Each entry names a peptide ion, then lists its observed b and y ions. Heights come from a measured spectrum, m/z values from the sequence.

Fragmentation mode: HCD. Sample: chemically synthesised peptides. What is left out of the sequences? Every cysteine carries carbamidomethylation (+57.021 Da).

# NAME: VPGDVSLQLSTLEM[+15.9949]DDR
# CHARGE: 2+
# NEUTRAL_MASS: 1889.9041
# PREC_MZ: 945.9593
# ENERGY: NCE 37
m/z        Intensität Zuordnung
175.119    45         y1
197.128    12         b2
254.150    4          b3
290.146    66         y2
369.177    100        b4
405.173    7          y3
468.245    10         b5
552.208    8          y4
555.277    4          b6
668.361    3          b7
681.251    5          y5
794.335    5          y6
796.420    5          b8
895.383    7          y7
982.415    24         y8
1095.499   19         y9
1223.557   12         y10
1336.641   7          y11
1423.673   11         y12
1522.742   1          y13
1694.790   3          y15

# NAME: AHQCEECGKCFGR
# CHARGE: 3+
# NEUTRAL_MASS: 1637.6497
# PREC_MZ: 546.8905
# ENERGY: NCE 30
m/z        Intensität Zuordnung
175.119    7          y1
209.103    100        b2
232.140    11         y2
334.171    2          y5(2+)
337.162    17         b3
362.682    7          y6(2+)
379.209    14         y3
442.697    17         y7(2+)
507.218    11         y8(2+)
539.240    51         y4
571.740    6          y9(2+)
626.235    9          b5
651.755    50         y10(2+)
667.334    7          y5
715.784    65         y11(2+)
724.356    24         y6
755.278    11         b6
784.314    2          y12(2+)
884.387    17         y7
972.330    2          b8
1013.429   9          y8
1142.472   7          y9

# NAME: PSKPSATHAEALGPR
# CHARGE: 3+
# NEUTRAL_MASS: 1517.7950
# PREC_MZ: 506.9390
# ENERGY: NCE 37
m/z        Intensität Zuordnung
157.097    45         b3(2+)
175.119    26         y1
185.092    38         b2
272.172    9          y2
313.187    12         b3
329.193    26         y3
403.711    9          b8(2+)
425.730    38         y8(2+)
442.277    19         y4
476.254    12         y9(2+)
511.773    9          y10(2+)
513.314    39         y5
539.270    5          b11(2+)
555.289    32         y11(2+)
603.815    48         y12(2+)
642.357    52         y6
713.394    100        y7
850.453    43         y8
951.501    23         y9
1022.538   10         y10

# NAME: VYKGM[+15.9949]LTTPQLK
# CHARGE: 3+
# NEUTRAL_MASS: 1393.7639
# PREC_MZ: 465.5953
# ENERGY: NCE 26
m/z        Intensität Zuordnung
147.113    6          y1
243.158    9          y4(2+)
260.197    5          y2
263.139    6          b2
293.682    3          y5(2+)
298.149    4          b5(2+)
344.205    1          y6(2+)
354.691    5          b6(2+)
388.255    2          y3
400.747    1          y7(2+)
405.215    12         b7(2+)
448.255    1          b4
455.739    3          b8(2+)
485.308    45         y4
502.776    1          y9(2+)
566.823    35         y10(2+)
586.356    30         y5
595.291    7          b5
624.836    1          b11(2+)
648.355    100        y11(2+)
687.404    13         y6
708.375    4          b6
800.488    2          y7
809.423    2          b7
910.470    1          b8
947.523    1          y8
1004.544   5          y9
1135.582   1          b10

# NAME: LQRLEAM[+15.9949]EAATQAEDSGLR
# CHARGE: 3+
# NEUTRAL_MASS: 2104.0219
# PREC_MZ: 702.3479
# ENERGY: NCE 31
m/z        Intensität Zuordnung
175.119    29         y1
242.150    9          b2
345.224    10         y3
429.729    26         b7(2+)
432.257    37         y4
438.215    5          y8(2+)
488.738    7          y9(2+)
494.250    74         b8(2+)
511.335    5          b4
529.769    44         b9(2+)
547.283    27         y5
565.287    11         b10(2+)
615.811    9          b11(2+)
640.378    14         b5
676.326    48         y6
711.415    21         b6
715.359    10         b13(2+)
747.363    100        y7
875.422    40         y8
976.469    46         y9
987.493    15         b8
1047.506   38         y10
1058.530   20         b9
1129.567   19         b10

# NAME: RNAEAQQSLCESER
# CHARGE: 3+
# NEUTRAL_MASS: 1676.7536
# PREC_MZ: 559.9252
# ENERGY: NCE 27
m/z        Intensität Zuordnung
175.119    5          y1
236.119    2          b4(2+)
271.151    1          b2
271.638    12         b5(2+)
304.162    3          y2
335.667    19         b6(2+)
340.637    15         y5(2+)
342.188    5          b3
391.194    19         y3
397.179    9          y6(2+)
399.696    15         b7(2+)
440.695    3          y7(2+)
443.212    22         b8(2+)
471.231    39         b4
499.754    1          b9(2+)
504.724    4          y8(2+)
520.236    28         y4
542.268    45         b5
568.754    1          y9(2+)
579.770    1          b10(2+)
670.327    47         b6
680.267    100        y5
793.351    40         y6
798.385    13         b7
880.383    56         y7
885.417    14         b8
998.501    7          b9
1008.441   18         y8

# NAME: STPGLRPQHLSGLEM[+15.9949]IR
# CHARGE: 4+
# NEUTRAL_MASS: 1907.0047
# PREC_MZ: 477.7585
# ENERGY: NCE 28
m/z        Intensität Zuordnung
175.119    7          y1
189.087    24         b2
282.644    1          y4(2+)
288.203    4          y2
339.186    2          y5(2+)
411.213    1          y7(2+)
411.223    1          b12(3+)
435.238    9          y3
467.755    1          y8(2+)
536.284    3          y9(2+)
541.631    4          y14(3+)
564.281    20         y4
573.982    100        y15(3+)
648.840    1          y11(2+)
677.365    3          y5
734.387    13         y6
783.433    2          y13(2+)
811.943    6          y14(2+)
821.419    34         y7
934.503    5          y8

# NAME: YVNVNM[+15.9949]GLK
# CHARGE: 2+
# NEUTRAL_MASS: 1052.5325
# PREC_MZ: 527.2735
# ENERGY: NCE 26
m/z        Intensität Zuordnung
147.113    3          y1
260.197    1          y2
263.139    25         b2
317.218    2          y3
339.186    1          y6(2+)
377.182    9          b3
396.208    2          y7(2+)
445.742    3          y8(2+)
464.254    2          y4
476.250    1          b4
578.297    16         y5
677.365    12         y6
791.408    100        y7
890.476    11         y8
907.434    1          b8

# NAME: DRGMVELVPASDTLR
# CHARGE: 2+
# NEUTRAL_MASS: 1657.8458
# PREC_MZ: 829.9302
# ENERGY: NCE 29
m/z        Intensität Zuordnung
175.119    19         y1
272.135    4          b2
389.251    42         y3
688.308    6          b6
759.400    27         y7
772.417    100        y14(2+)
858.468    5          y8
900.461    21         b8
971.552    13         y9
1100.595   6          y10
1199.663   6          y11
1270.610   33         b12
1387.725   6          y13

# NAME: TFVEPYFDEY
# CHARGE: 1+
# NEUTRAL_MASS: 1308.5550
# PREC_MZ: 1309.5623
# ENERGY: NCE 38
m/z        Intensität Zuordnung
182.081    7          y1
249.123    100        b2
348.192    15         b3
477.234    4          b4
573.219    2          y4
833.335    3          y6

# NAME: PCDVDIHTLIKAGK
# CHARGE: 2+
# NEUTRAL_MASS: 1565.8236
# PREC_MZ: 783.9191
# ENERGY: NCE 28
m/z        Intensität Zuordnung
147.113    14         y1
204.134    29         y2
258.091    66         b2
275.171    100        y3
373.118    62         b3
403.266    73         y4
472.186    32         b4
516.350    25         y5
587.213    88         b5
597.864    14         y11(2+)
655.377    16         y12(2+)
682.356    42         b12(2+)
700.297    24         b6
710.866    28         b13(2+)
730.482    42         y7
735.393    71         y13(2+)
837.356    43         b7
867.541    59         y8
980.625    41         y9
1095.652   46         y10
1164.572   57         b10
1194.720   17         y11
1309.747   60         y12

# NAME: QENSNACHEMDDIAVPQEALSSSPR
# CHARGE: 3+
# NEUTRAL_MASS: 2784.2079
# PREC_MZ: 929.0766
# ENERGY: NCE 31
m/z        Intensität Zuordnung
175.119    5          y1
258.108    7          b2
272.172    4          y2
359.198    3          y7(2+)
359.204    3          y3
372.151    2          b3
446.236    4          y4
533.268    14         y5
536.275    22         y10(2+)
585.809    2          y11(2+)
646.352    7          y6
658.735    1          b11(2+)
716.249    12         b12(2+)
717.389    17         y7
772.791    1          b13(2+)
808.309    2          b14(2+)
846.432    20         y8
974.490    8          y9
1071.543   100        y10
1170.611   8          y11
1241.648   8          y12
1431.490   2          b12
1615.611   2          b14
1714.680   2          b15

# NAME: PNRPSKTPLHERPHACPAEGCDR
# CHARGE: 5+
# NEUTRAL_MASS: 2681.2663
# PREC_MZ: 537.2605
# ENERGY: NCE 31
m/z        Intensität Zuordnung
175.119    12         y1
225.592    3          y3(2+)
254.103    4          y4(2+)
290.146    10         y2
340.696    5          b6(2+)
368.204    2          b3
376.881    3          b10(3+)
391.219    3          b7(2+)
402.669    24         y7(2+)
450.177    11         y3
465.257    3          b4
482.684    4          y8(2+)
496.288    4          b9(2+)
507.198    59         y4
549.966    26         b14(3+)
564.817    5          b10(2+)
573.645    23         b15(3+)
626.988    100        b16(3+)
634.621    6          y16(3+)
636.241    72         y5
659.339    6          b17(3+)
668.304    5          y17(3+)
680.384    3          b6
683.018    28         b18(3+)
707.278    13         y6
726.032    4          b19(3+)
804.331    26         y7
824.445    4          b14(2+)

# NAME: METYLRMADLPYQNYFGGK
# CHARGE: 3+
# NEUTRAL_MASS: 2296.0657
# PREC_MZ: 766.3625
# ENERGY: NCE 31
m/z        Intensität Zuordnung
147.113    9          y1
204.134    9          y2
261.090    44         b2
261.156    29         y3
362.138    12         b3
397.697    3          b6(2+)
408.224    27         y4
463.217    1          b7(2+)
488.730    2          y8(2+)
537.256    86         y9(2+)
556.249    15         b9(2+)
571.287    18         y5
593.798    6          y10(2+)
612.791    1          b10(2+)
638.285    3          b5
661.318    1          b11(2+)
685.330    37         y6
794.387    8          b6
813.389    43         y7
830.401    6          y14(2+)
886.943    8          y15(2+)
925.427    3          b7
945.432    3          b15(2+)
968.475    12         y16(2+)
976.452    42         y8
996.464    6          b8
1018.999   52         y17(2+)
1073.505   80         y9
1083.520   16         y18(2+)
1111.491   100        b9
1186.589   9          y10
1224.575   57         b10
1301.616   4          y11
1484.691   1          b12